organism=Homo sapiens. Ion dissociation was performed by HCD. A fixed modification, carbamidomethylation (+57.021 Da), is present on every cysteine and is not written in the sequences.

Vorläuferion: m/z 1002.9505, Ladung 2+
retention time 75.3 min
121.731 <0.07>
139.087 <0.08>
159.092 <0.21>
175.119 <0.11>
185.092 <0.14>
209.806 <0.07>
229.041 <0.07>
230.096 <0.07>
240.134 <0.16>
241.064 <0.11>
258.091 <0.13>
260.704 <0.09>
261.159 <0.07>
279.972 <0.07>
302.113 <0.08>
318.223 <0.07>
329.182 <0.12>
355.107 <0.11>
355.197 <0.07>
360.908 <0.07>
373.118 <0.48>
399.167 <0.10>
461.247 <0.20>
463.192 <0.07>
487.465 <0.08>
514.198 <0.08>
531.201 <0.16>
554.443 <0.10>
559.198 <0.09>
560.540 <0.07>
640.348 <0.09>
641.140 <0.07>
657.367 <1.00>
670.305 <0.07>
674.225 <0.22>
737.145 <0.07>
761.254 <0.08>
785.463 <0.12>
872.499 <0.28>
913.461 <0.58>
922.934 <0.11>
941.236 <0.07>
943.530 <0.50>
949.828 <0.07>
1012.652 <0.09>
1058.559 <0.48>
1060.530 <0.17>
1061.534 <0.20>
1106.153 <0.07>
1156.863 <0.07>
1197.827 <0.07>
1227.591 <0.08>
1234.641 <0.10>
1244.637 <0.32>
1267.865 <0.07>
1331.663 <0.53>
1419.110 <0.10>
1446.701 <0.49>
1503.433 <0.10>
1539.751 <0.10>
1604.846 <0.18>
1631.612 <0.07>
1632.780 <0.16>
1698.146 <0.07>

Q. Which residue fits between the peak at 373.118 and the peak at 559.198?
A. The distance between the peaks is 186.080, which fits the residue mass of tryptophan (W), 186.079.

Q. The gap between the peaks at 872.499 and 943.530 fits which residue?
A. The step is 71.031; alanine (A) has residue mass 71.037 and matches it.

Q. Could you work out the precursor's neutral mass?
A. Neutral mass = 2 × (m/z − 1.00728) = 2003.886 Da.

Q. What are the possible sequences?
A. CPDWDSWDASKPVTNAR (99%)

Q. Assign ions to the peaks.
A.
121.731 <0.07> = ?
139.087 <0.08> = ?
159.092 <0.21> = imm. W
175.119 <0.11> = y1
185.092 <0.14> = ?
209.806 <0.07> = ?
229.041 <0.07> = ?
230.096 <0.07> = a2
240.134 <0.16> = ?
241.064 <0.11> = ?
258.091 <0.13> = b2
260.704 <0.09> = ?
261.159 <0.07> = ?
279.972 <0.07> = ?
302.113 <0.08> = DW internal
318.223 <0.07> = ?
329.182 <0.12> = ?
355.107 <0.11> = b3-H2O
355.197 <0.07> = ?
360.908 <0.07> = ?
373.118 <0.48> = b3
399.167 <0.10> = PDW internal
461.247 <0.20> = y4
463.192 <0.07> = ?
487.465 <0.08> = ?
514.198 <0.08> = ?
531.201 <0.16> = a4
554.443 <0.10> = ?
559.198 <0.09> = b4
560.540 <0.07> = ?
640.348 <0.09> = y6-NH3
641.140 <0.07> = ?
657.367 <1.00> = y6
670.305 <0.07> = ?
674.225 <0.22> = b5
737.145 <0.07> = ?
761.254 <0.08> = b6
785.463 <0.12> = y7
872.499 <0.28> = y8
913.461 <0.58> = ?
922.934 <0.11> = y16²⁺
941.236 <0.07> = ?
943.530 <0.50> = y9
949.828 <0.07> = ?
1012.652 <0.09> = ?
1058.559 <0.48> = y10
1060.530 <0.17> = ?
1061.534 <0.20> = ?
1106.153 <0.07> = ?
1156.863 <0.07> = ?
1197.827 <0.07> = ?
1227.591 <0.08> = ?
1234.641 <0.10> = ?
1244.637 <0.32> = y11
1267.865 <0.07> = ?
1331.663 <0.53> = y12
1419.110 <0.10> = ?
1446.701 <0.49> = y13
1503.433 <0.10> = ?
1539.751 <0.10> = ?
1604.846 <0.18> = ?
1631.612 <0.07> = ?
1632.780 <0.16> = y14
1698.146 <0.07> = ?

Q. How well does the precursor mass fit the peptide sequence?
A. Theoretical m/z = 1002.9471, thus error = +3.4 ppm.

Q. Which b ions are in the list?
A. b2, b3, b4, b5 and b6.

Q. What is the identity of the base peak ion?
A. m/z 657.367: y6, the last 6 residues (PVTNAR), charge 1+.

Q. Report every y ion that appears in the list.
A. y1, y4, y6, y7, y8, y9, y10, y11, y12, y13, y14 and y16.